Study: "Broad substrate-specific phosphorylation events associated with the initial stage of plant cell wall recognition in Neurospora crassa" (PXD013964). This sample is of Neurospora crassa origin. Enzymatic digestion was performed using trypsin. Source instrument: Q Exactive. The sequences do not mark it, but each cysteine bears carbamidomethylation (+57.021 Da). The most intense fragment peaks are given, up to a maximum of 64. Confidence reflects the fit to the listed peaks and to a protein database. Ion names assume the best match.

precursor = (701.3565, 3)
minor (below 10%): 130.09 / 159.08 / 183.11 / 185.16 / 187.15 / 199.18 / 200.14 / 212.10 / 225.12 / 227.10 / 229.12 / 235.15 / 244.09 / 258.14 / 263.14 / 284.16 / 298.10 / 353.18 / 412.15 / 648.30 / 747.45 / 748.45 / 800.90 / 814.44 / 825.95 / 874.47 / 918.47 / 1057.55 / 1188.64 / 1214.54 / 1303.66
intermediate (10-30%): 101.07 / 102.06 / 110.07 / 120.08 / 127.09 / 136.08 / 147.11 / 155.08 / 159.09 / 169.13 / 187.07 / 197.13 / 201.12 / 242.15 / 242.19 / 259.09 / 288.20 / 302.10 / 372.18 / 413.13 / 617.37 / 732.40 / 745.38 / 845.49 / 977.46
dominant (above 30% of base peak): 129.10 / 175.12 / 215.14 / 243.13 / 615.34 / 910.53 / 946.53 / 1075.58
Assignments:
ion	m/z
a2+	215.14
b2+	243.13
y1+	175.12
y8+	946.53
y9+	1075.58
y6+	732.40
Imm-Q	101.07
Imm-E	102.06
b3+	372.18
y5+	617.37
y7+	845.49
y13++	745.38
GED internal	302.10
y2+	288.20
y10+	1188.64
y14-NH3++	800.90
y9-H2O+	1057.55
b2-H2O+	225.12
y11+	1303.66
y3-NH3++	200.14
Matches:
1) LEELQGEDIETLDSNKIR - firm
PTMs: none
Elemental formula: C88H148N24O35
Intensity explained: 42%
Bonds covered: 12 of 17
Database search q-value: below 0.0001
From protein: Eukaryotic translation initiation factor 3 subunit A (eif3a, Q7RWT1)
Location: 679-696
Species: Neurospora crassa
Order not fixed by the main ion series: L1-E2, L4-Q5, G6-E7, S14-K16